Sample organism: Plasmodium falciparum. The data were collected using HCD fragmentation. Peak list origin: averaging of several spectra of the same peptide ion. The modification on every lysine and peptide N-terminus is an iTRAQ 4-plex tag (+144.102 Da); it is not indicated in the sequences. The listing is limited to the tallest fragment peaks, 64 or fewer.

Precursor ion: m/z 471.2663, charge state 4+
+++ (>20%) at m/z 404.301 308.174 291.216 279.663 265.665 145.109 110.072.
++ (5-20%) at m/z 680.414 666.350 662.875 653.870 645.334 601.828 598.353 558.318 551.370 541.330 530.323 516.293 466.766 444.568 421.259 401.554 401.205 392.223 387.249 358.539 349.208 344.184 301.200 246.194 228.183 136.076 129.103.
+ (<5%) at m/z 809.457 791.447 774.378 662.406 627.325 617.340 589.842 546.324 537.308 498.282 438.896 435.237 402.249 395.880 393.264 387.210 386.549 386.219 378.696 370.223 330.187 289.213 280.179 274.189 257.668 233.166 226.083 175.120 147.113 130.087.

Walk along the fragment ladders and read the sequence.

The precursor has m/z 471.2663 and charge 4+, which gives a neutral mass of 1881.036 Da.

y-ion series, C-terminus onward, starting at 19.018 (water plus a proton):
y1 291.216: +272.198 = K(+144.10)
y2 404.301: +113.085 = L/I
y3 551.370: +147.069 = F
y4 680.414: +129.044 = E
y5 809.457: +129.043 = E
What is left from the last y ion to MH+: 1072.59 = a gap, not read here

From a start of one proton (1.007), the b ions read from the N-terminal end:
b1 308.174: +307.167 = Y with the terminal +144.10
b2 421.259: +113.085 = L/I
b3 558.318: +137.059 = H

Joining the ladders at b 558.318 and y 809.457: 515.28 = a gap, not read here

Sequence with mass gaps: YLH[515.28]EEFLK. Mass does not tell L from I, so L stands for either.

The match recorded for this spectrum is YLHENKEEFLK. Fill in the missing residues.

- ENK[iTRAQ4plex]: calculated 515.283, observed 515.28
Peptide mass: 1881.036 Da (calculated).

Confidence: confident
Explained peaks: 110.072: imm(H) | 136.076: imm(Y) | 145.109: whole tag | 274.189: y1-NH3 | 279.663: b3++ | 280.179: a1 | 291.216: y1 | 308.174: b1 | 344.184: b4++ | 358.539: b6+++ | 387.249: internal NK | 393.264: a2 | 401.205: b5++ | 401.554: b7+++ | 402.249: internal KE | 404.301: y2 | 421.259: b2 | 444.568: b8+++ | 466.766: parent-H2O++++ | 498.282: internal ENK-H2O | 516.293: internal ENK | 530.323: a3 | 537.308: b6++ | 541.330: y6++ | 551.370: y3 | 558.318: b3 | 589.842: y7-NH3++ | 598.353: y7++ | 601.828: b7++ | 645.334: internal ENKE | 653.870: y8-H2O++ | 662.406: y4-H2O | 662.875: y8++ | 666.350: b8++ | 680.414: y4 | 791.447: y5-H2O | 809.457: y5